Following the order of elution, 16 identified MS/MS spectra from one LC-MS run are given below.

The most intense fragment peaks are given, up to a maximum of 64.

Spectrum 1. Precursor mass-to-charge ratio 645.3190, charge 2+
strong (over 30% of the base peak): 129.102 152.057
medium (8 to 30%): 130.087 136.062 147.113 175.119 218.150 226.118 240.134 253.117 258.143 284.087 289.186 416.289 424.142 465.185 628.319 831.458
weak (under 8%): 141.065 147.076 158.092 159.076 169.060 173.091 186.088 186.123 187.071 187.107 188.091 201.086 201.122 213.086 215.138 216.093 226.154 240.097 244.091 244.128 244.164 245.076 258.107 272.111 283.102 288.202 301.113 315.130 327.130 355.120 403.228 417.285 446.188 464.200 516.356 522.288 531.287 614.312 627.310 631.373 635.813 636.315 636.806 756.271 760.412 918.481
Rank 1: QGDASAEDVKAAK
Probability correct: 0.99
Molecular formula: C52H88N16O22; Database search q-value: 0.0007
Matched peaks: y1-H2O = 129.102 | y1-NH3 = 130.087 | y1 = 147.113 | a2 = 158.092 | b2-NH3 = 169.060 | b2 = 186.088 | y2-NH3 = 201.122 | y2 = 218.150 | int. GDA = 244.091 | b3-H2O = 283.102 | b3-NH3 = 284.087 | y3 = 289.186 | b3 = 301.113 | b4-NH3 = 355.120 | y4 = 417.285 | y5 = 516.356 | y6 = 631.373 | precursor-H2O 2+ = 636.315 | precursor-NH3 2+ = 636.806 | b8-H2O = 756.271 | y7 = 760.412 | y8 = 831.458 | y9 = 918.481

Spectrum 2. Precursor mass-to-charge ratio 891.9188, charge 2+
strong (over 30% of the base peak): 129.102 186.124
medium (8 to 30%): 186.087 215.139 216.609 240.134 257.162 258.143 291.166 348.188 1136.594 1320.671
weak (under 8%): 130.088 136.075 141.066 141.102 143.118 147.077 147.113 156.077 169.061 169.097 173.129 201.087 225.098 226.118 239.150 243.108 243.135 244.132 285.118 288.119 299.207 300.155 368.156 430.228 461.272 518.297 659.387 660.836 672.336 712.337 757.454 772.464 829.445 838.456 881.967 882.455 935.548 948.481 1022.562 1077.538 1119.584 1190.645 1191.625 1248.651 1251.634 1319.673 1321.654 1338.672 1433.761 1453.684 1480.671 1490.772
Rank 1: ANGSDSDNSYLREVQK
Probability correct: 0.99
Molecular formula: C72H115N23O30; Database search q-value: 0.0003
Matched peaks: y1-H2O = 129.102 | y1-NH3 = 130.088 | imm(Y) = 136.075 | y1 = 147.113 | b2-NH3 = 169.061 | b2 = 186.087 | b3-H2O = 225.098 | b3 = 243.108 | y2-H2O = 257.162 | y2-NH3 = 258.143 | y5 = 659.387 | y11-H2O 2+ = 660.836 | y6 = 772.464 | y7 = 935.548 | y8 = 1022.562 | y9-NH3 = 1119.584 | y9 = 1136.594 | y10 = 1251.634 | y11-H2O = 1320.671 | y11-NH3 = 1321.654 | y11 = 1338.672 | y12 = 1453.684

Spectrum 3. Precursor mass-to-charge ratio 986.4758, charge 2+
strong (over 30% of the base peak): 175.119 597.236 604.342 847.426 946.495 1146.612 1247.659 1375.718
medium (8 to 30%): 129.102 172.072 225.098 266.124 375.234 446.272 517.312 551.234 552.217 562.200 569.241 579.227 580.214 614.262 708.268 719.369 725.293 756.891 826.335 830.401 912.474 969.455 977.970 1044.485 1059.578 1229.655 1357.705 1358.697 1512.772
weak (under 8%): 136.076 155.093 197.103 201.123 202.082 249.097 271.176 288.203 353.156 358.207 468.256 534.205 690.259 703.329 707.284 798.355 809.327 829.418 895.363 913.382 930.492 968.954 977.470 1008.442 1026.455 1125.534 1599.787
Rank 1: GNSNSHQTSLVQDSAASLR
Probability correct: 0.99
Molecular formula: C78H130N28O32; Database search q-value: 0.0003
Matched peaks: b2 = 172.072 | y1 = 175.119 | int. SH-CO = 197.103 | int. SL = 201.123 | int. NS = 202.082 | int. SH = 225.098 | int. HQ = 266.124 | y2-NH3 = 271.176 | y2 = 288.203 | int. SHQ = 353.156 | y3-NH3 = 358.207 | y3 = 375.234 | y4 = 446.272 | y5 = 517.312 | a6 = 569.241 | b6-H2O = 579.227 | b6-NH3 = 580.214 | b6 = 597.236 | y6 = 604.342 | b7-H2O = 707.284 | b7-NH3 = 708.268 | y7 = 719.369 | b7 = 725.293 | y14 2+ = 756.891 | b8 = 826.335 | y8-H2O = 829.418 | y8-NH3 = 830.401 | y8 = 847.426 | b9-H2O = 895.363 | b9 = 913.382 | y9 = 946.495 | precursor-H2O 2+ = 977.470 | precursor-NH3 2+ = 977.970 | b10-H2O = 1008.442 | b10 = 1026.455 | y10 = 1059.578 | b11 = 1125.534 | y11 = 1146.612 | y12-H2O = 1229.655 | y12 = 1247.659 | y13-H2O = 1357.705 | y13-NH3 = 1358.697 | y13 = 1375.718 | y14 = 1512.772

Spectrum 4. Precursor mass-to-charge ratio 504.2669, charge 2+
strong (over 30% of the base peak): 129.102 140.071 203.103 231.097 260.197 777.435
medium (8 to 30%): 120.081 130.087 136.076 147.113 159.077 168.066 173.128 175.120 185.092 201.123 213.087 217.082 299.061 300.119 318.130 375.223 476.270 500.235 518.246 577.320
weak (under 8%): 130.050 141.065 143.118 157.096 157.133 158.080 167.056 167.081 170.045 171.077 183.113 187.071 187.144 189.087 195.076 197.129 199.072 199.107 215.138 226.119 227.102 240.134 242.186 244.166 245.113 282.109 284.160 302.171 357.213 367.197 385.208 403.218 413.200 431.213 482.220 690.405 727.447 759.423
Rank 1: TESLTTDLK
Probability correct: 0.99
Molecular formula: C42H74N10O18; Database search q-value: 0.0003
Matched peaks: y1-H2O = 129.102 | y1-NH3 = 130.087 | y1 = 147.113 | int. SL-CO = 173.128 | int. SL-H2O = 183.113 | int. LT-CO = 187.144 | int. ES-CO = 189.087 | int. LT-H2O = 197.129 | int. ES-H2O = 199.072 | int. SL = 201.123 | a2 = 203.103 | b2-H2O = 213.087 | int. LT = 215.138 | int. ES = 217.082 | b2 = 231.097 | y2-H2O = 242.186 | y2 = 260.197 | int. SLT-H2O = 284.160 | b3-H2O = 300.119 | int. SLT = 302.171 | b3 = 318.130 | y3-H2O = 357.213 | y3 = 375.223 | a4 = 403.218 | b4-H2O = 413.200 | b4 = 431.213 | y4 = 476.270 | y5 = 577.320 | y6 = 690.405 | y7-H2O = 759.423 | y7 = 777.435

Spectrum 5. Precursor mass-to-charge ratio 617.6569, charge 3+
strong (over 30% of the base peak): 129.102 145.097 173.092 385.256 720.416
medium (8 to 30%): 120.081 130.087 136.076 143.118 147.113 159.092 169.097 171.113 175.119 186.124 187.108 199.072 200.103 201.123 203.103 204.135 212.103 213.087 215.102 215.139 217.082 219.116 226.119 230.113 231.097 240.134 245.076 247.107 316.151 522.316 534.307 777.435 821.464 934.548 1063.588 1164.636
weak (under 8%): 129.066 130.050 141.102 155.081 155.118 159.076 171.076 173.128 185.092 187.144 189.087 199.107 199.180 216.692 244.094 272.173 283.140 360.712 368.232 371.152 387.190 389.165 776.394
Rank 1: TATDVAQTELTPTHPIR
Probability correct: 0.99
Molecular formula: C79H131N23O28; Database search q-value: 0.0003
Matched peaks: a2 = 145.097 | b2-H2O = 155.081 | b2 = 173.092 | y1 = 175.119 | int. TDV = 316.151 | y6 2+ = 360.712 | y3-NH3 = 368.232 | b4-H2O = 371.152 | y3 = 385.256 | int. ATDV = 387.190 | b4 = 389.165 | y4 = 522.316 | y6 = 720.416 | y7 = 821.464 | y8 = 934.548 | y9 = 1063.588 | y10 = 1164.636

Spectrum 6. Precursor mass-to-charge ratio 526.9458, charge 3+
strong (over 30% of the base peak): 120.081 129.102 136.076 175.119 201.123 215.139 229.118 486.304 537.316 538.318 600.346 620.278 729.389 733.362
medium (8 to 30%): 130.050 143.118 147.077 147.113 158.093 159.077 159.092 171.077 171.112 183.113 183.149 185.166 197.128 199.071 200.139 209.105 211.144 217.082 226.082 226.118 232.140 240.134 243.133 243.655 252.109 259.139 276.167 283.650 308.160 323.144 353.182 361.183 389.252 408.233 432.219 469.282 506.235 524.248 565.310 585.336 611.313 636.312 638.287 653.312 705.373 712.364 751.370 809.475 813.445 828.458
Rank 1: ESVAHNIVENPLTR
Probability correct: 0.99
Molecular formula: C67H111N21O23; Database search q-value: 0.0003
Matched peaks: y1-NH3 = 158.093 | y1 = 175.119 | b2-H2O = 199.071 | b2 = 217.082 | y4 2+ = 243.655 | y2-NH3 = 259.139 | y2 = 276.167 | int. AHN = 323.144 | y3 = 389.252 | y4-NH3 = 469.282 | y4 = 486.304 | b5-H2O = 506.235 | b5 = 524.248 | y5 = 600.346 | b6-H2O = 620.278 | b6 = 638.287 | y6-NH3 = 712.364 | y6 = 729.389 | b7-H2O = 733.362 | b7 = 751.370 | y7 = 828.458
Probable co-eluting peptide: VIRTDLDEGFAEGR (3+), giving y2 = 232.140 | y3 = 361.183 | y4 = 432.219 | b5 = 585.336 | y6 = 636.312 | b7 = 813.445

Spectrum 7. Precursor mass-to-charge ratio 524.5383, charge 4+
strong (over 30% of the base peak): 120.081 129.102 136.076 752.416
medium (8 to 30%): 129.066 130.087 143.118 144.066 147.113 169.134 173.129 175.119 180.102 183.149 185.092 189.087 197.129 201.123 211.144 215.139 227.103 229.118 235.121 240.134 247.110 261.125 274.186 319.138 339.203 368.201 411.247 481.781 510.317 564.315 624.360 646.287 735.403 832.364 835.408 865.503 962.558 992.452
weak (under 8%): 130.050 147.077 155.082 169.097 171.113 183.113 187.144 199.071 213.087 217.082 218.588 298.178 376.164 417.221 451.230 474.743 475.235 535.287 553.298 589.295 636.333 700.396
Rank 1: EIEKATQGIYPLQNVHVR
Probability correct: 0.90
Molecular formula: C93H151N27O28; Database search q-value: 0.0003
Matched peaks: imm(Y) = 136.076 | y1 = 175.119 | a2 = 215.139 | y2 = 274.186 | int. PLQ = 339.203 | y6-NH3 2+ = 368.201 | y3 = 411.247 | y8 2+ = 481.781 | y4 = 510.317 | b5-H2O = 553.298 | y5 = 624.360 | y6 = 752.416 | y7 = 865.503 | y8 = 962.558

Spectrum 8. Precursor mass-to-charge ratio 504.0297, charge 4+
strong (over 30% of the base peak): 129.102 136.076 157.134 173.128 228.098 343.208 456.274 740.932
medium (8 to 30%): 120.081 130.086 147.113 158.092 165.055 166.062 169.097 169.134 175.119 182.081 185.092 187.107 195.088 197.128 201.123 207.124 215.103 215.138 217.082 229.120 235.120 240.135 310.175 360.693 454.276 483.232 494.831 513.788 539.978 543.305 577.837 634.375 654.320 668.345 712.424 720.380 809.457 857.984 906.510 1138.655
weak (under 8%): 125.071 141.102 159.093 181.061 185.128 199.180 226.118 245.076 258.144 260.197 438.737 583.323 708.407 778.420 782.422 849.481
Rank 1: [+42.0106]-ANAPHGGVLKDLIARDAPR
Probability correct: 0.85
Lower-ranked matches: [+42.0106]-ANAPHGGVLKDLLARDAPR, probability 0.10
Molecular formula: C87H145N29O26; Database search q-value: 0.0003
Matched peaks (first sequence): y1-NH3 = 158.092 | y1 = 175.119 | b2 = 228.098 | y3 = 343.208 | y8 2+ = 456.274 | y9 2+ = 513.788 | y15 3+ = 539.978 | y10 2+ = 577.837 | y11 2+ = 634.375 | y6-NH3 = 668.345 | y13 2+ = 712.424 | y14 2+ = 740.932 | y15 2+ = 809.457 | y16-NH3 2+ = 849.481 | y16 2+ = 857.984

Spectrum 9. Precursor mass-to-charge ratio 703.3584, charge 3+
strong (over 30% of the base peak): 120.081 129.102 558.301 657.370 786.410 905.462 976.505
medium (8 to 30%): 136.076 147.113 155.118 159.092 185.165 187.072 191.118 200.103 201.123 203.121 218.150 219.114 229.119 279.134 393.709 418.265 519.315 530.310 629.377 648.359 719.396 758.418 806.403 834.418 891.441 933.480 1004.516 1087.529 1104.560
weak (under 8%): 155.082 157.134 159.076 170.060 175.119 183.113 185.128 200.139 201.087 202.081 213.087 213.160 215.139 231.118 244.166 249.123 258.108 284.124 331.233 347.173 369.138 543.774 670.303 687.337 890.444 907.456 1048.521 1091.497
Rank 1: SRGTGVVEFAQAADAETSIAK
Probability correct: 0.99
Molecular formula: C89H146N26O33; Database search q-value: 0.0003
Matched peaks: imm(F) = 120.081 | y1-H2O = 129.102 | y1 = 147.113 | int. IA-CO = 157.134 | int. GT = 159.076 | int. IA = 185.128 | int. AD = 187.072 | int. FA-CO = 191.118 | int. AQ = 200.103 | y2-H2O = 200.139 | int. AE = 201.087 | y2-NH3 = 201.123 | y2 = 218.150 | int. FA = 219.114 | int. VE = 229.119 | int. AAD = 258.108 | y3 = 331.233 | int. FAQ = 347.173 | b8 2+ = 393.709 | y4 = 418.265 | y5 = 519.315 | y11-H2O 2+ = 543.774 | b6 = 558.301 | a7 = 629.377 | y6 = 648.359 | b7 = 657.370 | y7 = 719.396 | a8 = 758.418 | b8 = 786.410 | y8 = 834.418 | y9 = 905.462 | b9 = 933.480 | y10 = 976.505 | b10 = 1004.516 | y11-NH3 = 1087.529 | y11 = 1104.560

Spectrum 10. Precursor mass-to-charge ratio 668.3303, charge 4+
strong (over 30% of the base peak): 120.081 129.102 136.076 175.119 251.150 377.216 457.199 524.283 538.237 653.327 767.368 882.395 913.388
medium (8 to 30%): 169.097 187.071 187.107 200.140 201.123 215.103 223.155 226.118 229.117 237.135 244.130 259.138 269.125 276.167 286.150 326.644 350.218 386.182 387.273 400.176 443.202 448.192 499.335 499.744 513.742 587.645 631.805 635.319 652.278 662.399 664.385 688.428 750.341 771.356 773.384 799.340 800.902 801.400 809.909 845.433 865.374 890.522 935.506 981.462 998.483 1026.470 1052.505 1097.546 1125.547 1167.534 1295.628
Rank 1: ERHDGGFNIVHLKDAVDNEFTTR
Probability correct: 0.99
Molecular formula: C115H176N36O38; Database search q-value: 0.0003
Matched peaks: imm(F) = 120.081 | y1 = 175.119 | int. DA = 187.071 | int. VD-CO = 187.107 | int. VD = 215.103 | int. HL-CO = 223.155 | int. VH = 237.135 | int. KD = 244.130 | int. HL = 251.150 | y2-NH3 = 259.138 | b2-NH3 = 269.125 | y2 = 276.167 | b2 = 286.150 | b6 2+ = 326.644 | int. IVH = 350.218 | y3 = 377.216 | b7 2+ = 400.176 | b8-H2O 2+ = 448.192 | b8 2+ = 457.199 | b9 2+ = 513.742 | y4 = 524.283 | b4 = 538.237 | b11 2+ = 631.805 | b17 3+ = 635.319 | b6 = 652.278 | y5 = 653.327 | y6-NH3 = 750.341 | y6 = 767.368 | a7 = 771.356 | y13 2+ = 773.384 | b7 = 799.340 | b14-H2O 2+ = 800.902 | b14-NH3 2+ = 801.400 | b14 2+ = 809.909 | b15 2+ = 845.433 | y7-NH3 = 865.374 | y7 = 882.395 | b8 = 913.388 | y8 = 981.462 | a9 = 998.483 | b9 = 1026.470 | y9 = 1052.505 | a10 = 1097.546 | b10 = 1125.547 | y10 = 1167.534 | y11 = 1295.628

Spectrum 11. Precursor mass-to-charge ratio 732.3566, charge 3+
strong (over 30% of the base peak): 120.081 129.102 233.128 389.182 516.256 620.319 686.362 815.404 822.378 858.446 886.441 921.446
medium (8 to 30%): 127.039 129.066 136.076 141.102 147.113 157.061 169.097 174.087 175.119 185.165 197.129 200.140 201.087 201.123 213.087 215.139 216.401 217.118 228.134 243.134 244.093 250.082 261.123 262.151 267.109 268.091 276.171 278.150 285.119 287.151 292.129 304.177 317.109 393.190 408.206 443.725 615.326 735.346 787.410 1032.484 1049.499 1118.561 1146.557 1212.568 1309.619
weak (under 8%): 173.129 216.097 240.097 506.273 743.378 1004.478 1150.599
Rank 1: FRPDVAEAPYQVSDNIMSR
Probability correct: 0.99
Molecular formula: C95H147N27O31S; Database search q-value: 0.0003
Matched peaks: imm(F) = 120.081 | imm(Y) = 136.076 | int. AP-CO = 141.102 | int. AP = 169.097 | y1 = 175.119 | int. QV-CO = 200.140 | int. AE = 201.087 | int. PD = 213.087 | int. QV = 228.134 | int. PY-CO = 233.128 | int. PY = 261.123 | y2 = 262.151 | b2-NH3 = 287.151 | int. YQ = 292.129 | b2 = 304.177 | int. SDN = 317.109 | int. PYQ = 389.182 | y3 = 393.190 | b7 2+ = 408.206 | b8 2+ = 443.725 | y4 = 506.273 | b4 = 516.256 | b5 = 615.326 | y5 = 620.319 | b6 = 686.362 | y6 = 735.346 | a7 = 787.410 | b7 = 815.404 | y7 = 822.378 | a8 = 858.446 | b8 = 886.441 | y8 = 921.446 | y9-NH3 = 1032.484 | y9 = 1049.499 | a10 = 1118.561 | b10 = 1146.557 | y10 = 1212.568 | y11 = 1309.619

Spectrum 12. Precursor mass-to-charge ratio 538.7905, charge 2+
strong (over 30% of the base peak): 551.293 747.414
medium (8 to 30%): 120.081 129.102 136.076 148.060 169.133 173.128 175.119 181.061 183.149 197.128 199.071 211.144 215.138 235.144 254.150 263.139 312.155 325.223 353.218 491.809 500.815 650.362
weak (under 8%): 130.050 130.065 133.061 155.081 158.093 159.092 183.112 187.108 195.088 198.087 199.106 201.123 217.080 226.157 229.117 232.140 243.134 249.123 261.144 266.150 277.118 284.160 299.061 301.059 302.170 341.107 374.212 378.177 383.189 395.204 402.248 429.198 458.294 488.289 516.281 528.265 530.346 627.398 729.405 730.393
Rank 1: [+42.0106]-SSIPVGVYGR
Probability correct: 0.99
Molecular formula: C48H77N13O15; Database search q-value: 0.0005
Matched peaks: b1 = 130.050 | imm(Y) = 136.076 | y1-NH3 = 158.093 | y1 = 175.119 | b2-H2O = 199.071 | b2 = 217.080 | y2 = 232.140 | int. PVG = 254.150 | a3 = 302.170 | b3-H2O = 312.155 | int. PVGV = 353.218 | y7 2+ = 374.212 | y3-NH3 = 378.177 | y3 = 395.204 | int. PVGVY = 516.281 | y5 = 551.293 | y6 = 650.362 | y7-NH3 = 730.393 | y7 = 747.414

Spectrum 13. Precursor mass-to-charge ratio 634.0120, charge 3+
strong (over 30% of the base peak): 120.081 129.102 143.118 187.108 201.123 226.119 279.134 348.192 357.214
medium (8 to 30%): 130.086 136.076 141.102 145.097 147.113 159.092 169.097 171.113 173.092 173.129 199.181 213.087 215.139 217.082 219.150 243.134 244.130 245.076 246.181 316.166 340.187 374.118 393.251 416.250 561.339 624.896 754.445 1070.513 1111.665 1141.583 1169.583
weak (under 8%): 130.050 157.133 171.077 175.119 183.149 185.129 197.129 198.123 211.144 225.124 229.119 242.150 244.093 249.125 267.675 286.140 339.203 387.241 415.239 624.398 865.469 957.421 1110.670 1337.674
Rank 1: AVDEEVVNRDLVPAFVK
Probability correct: 0.90
Molecular formula: C85H138N22O27; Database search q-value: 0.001
Matched peaks: imm(F) = 120.081 | y1-H2O = 129.102 | y1-NH3 = 130.086 | a2 = 143.118 | y1 = 147.113 | b2 = 171.113 | y3 2+ = 197.129 | y2 = 246.181 | b3 = 286.140 | int. PAF = 316.166 | int. DEE = 374.118 | y3 = 393.251 | y5 = 561.339

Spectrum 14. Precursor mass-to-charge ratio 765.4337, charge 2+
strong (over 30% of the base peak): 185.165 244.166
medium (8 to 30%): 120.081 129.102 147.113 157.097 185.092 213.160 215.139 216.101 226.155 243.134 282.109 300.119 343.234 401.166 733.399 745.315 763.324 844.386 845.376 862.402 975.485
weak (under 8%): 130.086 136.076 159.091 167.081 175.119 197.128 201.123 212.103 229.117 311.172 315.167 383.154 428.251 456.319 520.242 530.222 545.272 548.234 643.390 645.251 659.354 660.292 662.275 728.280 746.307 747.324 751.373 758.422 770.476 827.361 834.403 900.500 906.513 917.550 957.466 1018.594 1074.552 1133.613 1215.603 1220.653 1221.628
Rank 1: IVPSDTFNTVIVPK
Probability correct: 0.99
Molecular formula: C71H116N16O21; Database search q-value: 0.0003
Matched peaks: imm(F) = 120.081 | y1-H2O = 129.102 | y1-NH3 = 130.086 | y1 = 147.113 | a2 = 185.165 | b2 = 213.160 | y2-H2O = 226.155 | y2 = 244.166 | int. PSD-H2O = 282.109 | int. PSD = 300.119 | int. NTV = 315.167 | y3 = 343.234 | int. PSDT = 401.166 | int. NTVI = 428.251 | y4 = 456.319 | int. PSDTF = 548.234 | y12 2+ = 659.354 | int. PSDTFN = 662.275 | y7 = 770.476 | y8 = 917.550 | b9-H2O = 957.466 | b9 = 975.485 | y9 = 1018.594 | b10 = 1074.552 | y10 = 1133.613 | y11 = 1220.653

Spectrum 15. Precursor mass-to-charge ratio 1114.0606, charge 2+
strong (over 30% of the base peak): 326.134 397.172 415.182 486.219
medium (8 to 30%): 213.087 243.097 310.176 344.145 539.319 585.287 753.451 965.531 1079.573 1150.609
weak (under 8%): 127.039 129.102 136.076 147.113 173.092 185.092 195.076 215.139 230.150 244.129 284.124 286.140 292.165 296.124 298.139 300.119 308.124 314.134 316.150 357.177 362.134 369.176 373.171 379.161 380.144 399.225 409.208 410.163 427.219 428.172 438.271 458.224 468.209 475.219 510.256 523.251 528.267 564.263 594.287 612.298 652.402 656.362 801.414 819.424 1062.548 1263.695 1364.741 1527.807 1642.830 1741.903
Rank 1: [+42.0106]-AETAAVDYTLANPDTITKYK
Probability correct: 0.99
Molecular formula: C99H155N23O35; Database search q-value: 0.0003
Matched peaks: y1-H2O = 129.102 | imm(Y) = 136.076 | y1 = 147.113 | int. TA = 173.092 | int. PD-CO = 185.092 | int. PD = 213.087 | int. TL = 215.139 | int. TK = 230.150 | b2 = 243.097 | int. TAA = 244.129 | int. AVD = 286.140 | y2-H2O = 292.165 | int. PDT-H2O = 296.124 | y2 = 310.176 | int. PDT = 314.134 | a3 = 316.150 | b3-H2O = 326.134 | b3 = 344.145 | int. AAVD = 357.177 | int. DYT-H2O = 362.134 | int. ETAA = 373.171 | int. DYT = 380.144 | b4-H2O = 397.172 | b4 = 415.182 | int. PDTI = 427.219 | y3 = 438.271 | a5 = 458.224 | b5-H2O = 468.209 | b5 = 486.219 | int. PDTIT = 528.267 | y4 = 539.319 | b6 = 585.287 | y5 = 652.402 | int. PDTITK = 656.362 | y6 = 753.451 | y8 = 965.531 | y9-NH3 = 1062.548 | y9 = 1079.573 | y10 = 1150.609 | y11 = 1263.695 | y12 = 1364.741 | y13 = 1527.807 | y14 = 1642.830 | y15 = 1741.903

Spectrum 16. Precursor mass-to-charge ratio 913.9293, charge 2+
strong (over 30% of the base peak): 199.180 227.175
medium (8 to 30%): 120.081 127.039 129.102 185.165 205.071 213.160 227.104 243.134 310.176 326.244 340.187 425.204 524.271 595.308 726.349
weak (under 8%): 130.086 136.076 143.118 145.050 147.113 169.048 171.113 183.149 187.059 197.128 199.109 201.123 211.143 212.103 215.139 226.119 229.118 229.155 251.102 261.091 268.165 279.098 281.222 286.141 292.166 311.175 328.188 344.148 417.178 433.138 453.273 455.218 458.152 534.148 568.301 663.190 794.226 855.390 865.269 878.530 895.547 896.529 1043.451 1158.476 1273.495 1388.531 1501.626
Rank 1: ILVIDDDGMEMAVDYK
Probability correct: 0.99
Molecular formula: C79H127N17O28S2; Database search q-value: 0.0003
Matched peaks: y1-H2O = 129.102 | y1-NH3 = 130.086 | imm(Y) = 136.076 | int. AV-CO = 143.118 | y1 = 147.113 | int. AV = 171.113 | int. LV-CO = 185.165 | a2 = 199.180 | int. ID-CO = 201.123 | int. LV = 213.160 | b2 = 227.175 | int. ID = 229.118 | int. DY-CO = 251.102 | int. ME = 261.091 | int. DY = 279.098 | int. AVD = 286.141 | y2-H2O = 292.166 | y2 = 310.176 | b3 = 326.244 | int. VID = 328.188 | int. MAVD = 417.178 | y3 = 425.204 | int. DGME = 433.138 | y4 = 524.271 | y5 = 595.308 | y6 = 726.349 | y7 = 855.390 | y9 = 1043.451 | y10 = 1158.476 | y11 = 1273.495 | y12 = 1388.531 | y13 = 1501.626

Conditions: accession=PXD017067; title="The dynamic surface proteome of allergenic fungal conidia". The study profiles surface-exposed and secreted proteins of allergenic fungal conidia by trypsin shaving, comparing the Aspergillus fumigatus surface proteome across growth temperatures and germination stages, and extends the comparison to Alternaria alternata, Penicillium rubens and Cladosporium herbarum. Experimental condition: organism: Alternaria alternata; material: resting conidia. Digest: trypsin. MS/MS acquired on Q Exactive.